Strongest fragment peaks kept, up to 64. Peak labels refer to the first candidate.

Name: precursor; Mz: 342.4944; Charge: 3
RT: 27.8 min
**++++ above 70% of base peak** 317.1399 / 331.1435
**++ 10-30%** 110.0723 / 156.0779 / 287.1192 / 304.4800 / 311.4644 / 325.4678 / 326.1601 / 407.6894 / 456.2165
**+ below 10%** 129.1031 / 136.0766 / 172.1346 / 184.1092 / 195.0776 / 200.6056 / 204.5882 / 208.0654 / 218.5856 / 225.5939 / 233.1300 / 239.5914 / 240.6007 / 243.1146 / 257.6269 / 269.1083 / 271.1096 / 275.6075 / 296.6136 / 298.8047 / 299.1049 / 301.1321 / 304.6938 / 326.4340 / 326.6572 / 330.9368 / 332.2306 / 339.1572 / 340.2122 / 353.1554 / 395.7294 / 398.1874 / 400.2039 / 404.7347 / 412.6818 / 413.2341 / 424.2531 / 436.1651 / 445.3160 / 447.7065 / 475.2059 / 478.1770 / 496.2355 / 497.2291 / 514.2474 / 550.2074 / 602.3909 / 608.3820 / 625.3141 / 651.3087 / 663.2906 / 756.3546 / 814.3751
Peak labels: 156.08: y1 | 287.12: y2 | 400.20: y3 | 200.61: y3++ | 514.25: y4 | 257.63: y4++ | 651.31: y5 | 326.16: y5++ | 814.38: y6 | 407.69: y6++ | 456.22: y7++ | 304.48: y7+++ | 269.11: y2-H2O | 496.24: y4-H2O | 447.71: y7-NH3++ | 195.08: b2-NH3 | 184.11: a2 | 398.19: internal PYH | 625.31: internal PYHNL | 756.35: internal PYHNLM | 110.07: Imm-H | 136.08: Imm-Y
Top hit: NPYHNLMH - near certain
Formula: C45H64N14O12S; Mass error: +6.3 ppm; Cleavages seen: 7 of 7; Protein: Dual specificity calcium/calmodulin-dependent 3',5'-cyclic nucleotide phosphodiesterase 1C (PDE1C, Q14123); Location: 225-232; Precursor neutral mass: 1024.461 Da

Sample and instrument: The specimen is from Homo sapiens. Peptide fragmentation: HCD.